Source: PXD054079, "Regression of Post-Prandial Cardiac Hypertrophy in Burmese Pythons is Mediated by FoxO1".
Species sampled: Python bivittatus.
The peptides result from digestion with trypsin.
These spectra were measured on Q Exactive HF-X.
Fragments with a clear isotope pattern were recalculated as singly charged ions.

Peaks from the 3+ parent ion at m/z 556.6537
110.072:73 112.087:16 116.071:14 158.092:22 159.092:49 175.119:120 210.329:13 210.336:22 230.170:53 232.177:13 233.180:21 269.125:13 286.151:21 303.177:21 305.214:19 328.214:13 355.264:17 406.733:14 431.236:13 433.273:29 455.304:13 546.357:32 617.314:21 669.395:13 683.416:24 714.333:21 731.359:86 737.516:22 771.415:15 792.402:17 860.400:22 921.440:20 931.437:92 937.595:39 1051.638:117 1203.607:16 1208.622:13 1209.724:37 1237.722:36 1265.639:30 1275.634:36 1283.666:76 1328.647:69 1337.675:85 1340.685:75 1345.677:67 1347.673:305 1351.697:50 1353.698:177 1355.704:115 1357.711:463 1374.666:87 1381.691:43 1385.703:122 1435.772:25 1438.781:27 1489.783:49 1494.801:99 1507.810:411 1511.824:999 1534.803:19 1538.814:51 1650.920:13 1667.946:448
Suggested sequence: [+304.2071]-K[+304.2071]AENWQQR
Chance of being right: 0.90
Monoisotopic mass: 1666.9400 Da | Backbone bonds with an ion: 7 of 7 | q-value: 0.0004 | Order taken from the database: none
Fragment ions: 112.087: Imm-R-NH3, 158.092: y1-NH3, 159.092: Imm-W, 175.119: y1, 286.151: y2-NH3, 303.177: y2, 305.214: intact tag, 431.236: y3, 617.314: y4, 714.333: y5-NH3, 731.359: y5, 737.516: b1, 860.400: y6, 931.437: y7, 937.595: b3, 1051.638: b4, 1209.724: a5, 1237.722: b5, 1667.946: precursor